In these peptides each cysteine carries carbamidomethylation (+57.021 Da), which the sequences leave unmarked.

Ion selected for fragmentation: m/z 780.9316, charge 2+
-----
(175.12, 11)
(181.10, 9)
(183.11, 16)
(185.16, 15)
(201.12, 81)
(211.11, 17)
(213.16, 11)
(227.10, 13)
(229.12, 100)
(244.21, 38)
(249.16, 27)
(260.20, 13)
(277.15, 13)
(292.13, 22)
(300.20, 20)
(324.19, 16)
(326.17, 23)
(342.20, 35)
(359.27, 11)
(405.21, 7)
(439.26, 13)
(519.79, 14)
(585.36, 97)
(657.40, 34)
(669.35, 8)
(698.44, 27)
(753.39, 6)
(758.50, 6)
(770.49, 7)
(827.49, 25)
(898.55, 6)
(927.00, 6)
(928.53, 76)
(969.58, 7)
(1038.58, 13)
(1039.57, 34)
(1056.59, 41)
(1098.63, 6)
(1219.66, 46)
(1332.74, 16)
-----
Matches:
1. EVLYQTELPEVLK (confidence 99%)
Theoretical neutral mass: 1559.8447 Da; Explained intensity: 82%; Bonds covered: 9 of 12; From protein: F-BAR domain-containing protein (EHI_105210, C4M126); Neutral mass: 1559.849 Da
Labelled peaks: 260.20 [y2 +LK], 359.27 [y3 +V], 585.36 [y5 +PE], 698.44 [y6 +L], 827.49 [y7 +E], 928.53 [y8 +T], 1056.59 [y9 +Q], 1219.66 [y10 +Y], 1332.74 [y11 +L], 229.12 [b2 +EV], 342.20 [b3 +L], 1038.58 [y9-H2O], 1039.57 [y9-NH3], 519.79 [y9-H2O^2], 211.11 [b2-H2O], 324.19 [b3-H2O], 201.12 [a2], 185.16 [internal VL-CO], 213.16 [internal VL], 227.10 [internal PE], 249.16 [internal LY-CO], 277.15 [internal LY], 292.13 [internal YQ], 326.17 [internal PEV], 405.21 [internal LYQ], 439.26 [internal LPEV]

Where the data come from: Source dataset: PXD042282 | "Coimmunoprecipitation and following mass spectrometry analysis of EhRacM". Organism of origin: Entamoeba histolytica HM-1:IMSS. Cleaved with trypsin. What were the spectra measured on? Orbitrap Fusion Lumos.